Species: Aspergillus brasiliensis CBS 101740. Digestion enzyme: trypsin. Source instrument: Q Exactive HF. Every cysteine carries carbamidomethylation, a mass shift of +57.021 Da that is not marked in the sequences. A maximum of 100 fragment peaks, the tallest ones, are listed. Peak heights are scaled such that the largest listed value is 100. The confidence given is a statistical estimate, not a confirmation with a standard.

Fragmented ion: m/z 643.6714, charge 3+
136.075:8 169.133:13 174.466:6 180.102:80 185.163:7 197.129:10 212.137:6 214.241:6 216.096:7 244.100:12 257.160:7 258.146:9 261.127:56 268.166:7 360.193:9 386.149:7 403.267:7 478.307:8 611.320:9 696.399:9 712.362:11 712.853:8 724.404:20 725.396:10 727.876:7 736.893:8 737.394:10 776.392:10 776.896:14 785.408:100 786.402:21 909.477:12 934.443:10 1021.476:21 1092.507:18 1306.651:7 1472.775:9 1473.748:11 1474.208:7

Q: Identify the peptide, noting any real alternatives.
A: LM(ox)VPPGLLASGTDEEKQK (prob. 0.99)

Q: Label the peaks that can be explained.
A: 403.267: y3+ | 776.392: y6+ | 934.443: y8+ | 1021.476: y9+ | 1092.507: y10+ | 1472.775: y14+ | 736.893: y14++ | 785.408: y15++ | 261.127: b2+ | 360.193: b3+ | 611.320: b6+ | 724.404: b7+ | 257.160: y2-H2O+ | 258.146: y2-NH3+ | 727.876: y14-H2O++ | 776.896: y15-NH3++ | 197.129: b2-CH4SO+ | 216.096: internal ASG | 268.166: internal PGL | 737.394: y14++ 13C

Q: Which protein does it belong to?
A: Peptidase M24 domain-containing protein (ASPBRDRAFT_210969, A0A1L9U6A5), residues 161 to 178.

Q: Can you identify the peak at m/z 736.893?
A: Assignment for m/z 736.893: y14++, i.e. the last 14 residues (PGLLASGTDEEKQK), charge 2+.

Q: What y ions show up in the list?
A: y3, y6, y8, y9, y10, y14 and y15.

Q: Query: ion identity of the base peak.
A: Peak at m/z 785.408, assigned y15++: the last 15 residues (PPGLLASGTDEEKQK), charge 2+.